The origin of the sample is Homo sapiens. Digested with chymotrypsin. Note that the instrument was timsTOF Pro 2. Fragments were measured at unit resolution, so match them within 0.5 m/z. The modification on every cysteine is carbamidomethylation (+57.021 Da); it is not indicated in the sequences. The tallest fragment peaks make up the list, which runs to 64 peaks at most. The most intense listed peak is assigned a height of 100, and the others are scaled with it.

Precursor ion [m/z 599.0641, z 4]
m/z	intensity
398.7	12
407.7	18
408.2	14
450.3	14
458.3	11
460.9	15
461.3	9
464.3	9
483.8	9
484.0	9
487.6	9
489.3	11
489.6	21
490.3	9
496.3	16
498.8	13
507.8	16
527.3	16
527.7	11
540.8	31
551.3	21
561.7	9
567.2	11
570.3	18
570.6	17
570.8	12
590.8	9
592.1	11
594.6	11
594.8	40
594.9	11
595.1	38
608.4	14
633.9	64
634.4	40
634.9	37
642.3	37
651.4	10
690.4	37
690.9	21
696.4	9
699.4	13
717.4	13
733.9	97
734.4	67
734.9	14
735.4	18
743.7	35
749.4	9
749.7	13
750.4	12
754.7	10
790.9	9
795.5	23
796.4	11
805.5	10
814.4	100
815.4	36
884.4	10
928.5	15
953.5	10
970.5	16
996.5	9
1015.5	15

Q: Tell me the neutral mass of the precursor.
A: The neutral mass is 2392.227 Da, from (m/z − 1.00728) × 4.

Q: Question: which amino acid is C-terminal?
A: Phenylalanine [F].

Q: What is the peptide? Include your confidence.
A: {"DGARLEGDLSLADKGVTAKDSKF": 0.99}

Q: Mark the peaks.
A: b8++ at 407.7, b9++ at 464.3, y4+ at 496.3, b10++ at 507.8, y10++ at 540.8, p-H2O++++ at 594.8, y12++ at 633.9, b6+ at 642.3, y13++ at 690.4, b7+ at 699.4, y14++ at 733.9, b22+++ at 743.7, b8+ at 814.4, b8+ M+1 at 815.4, b10-H2O+ at 996.5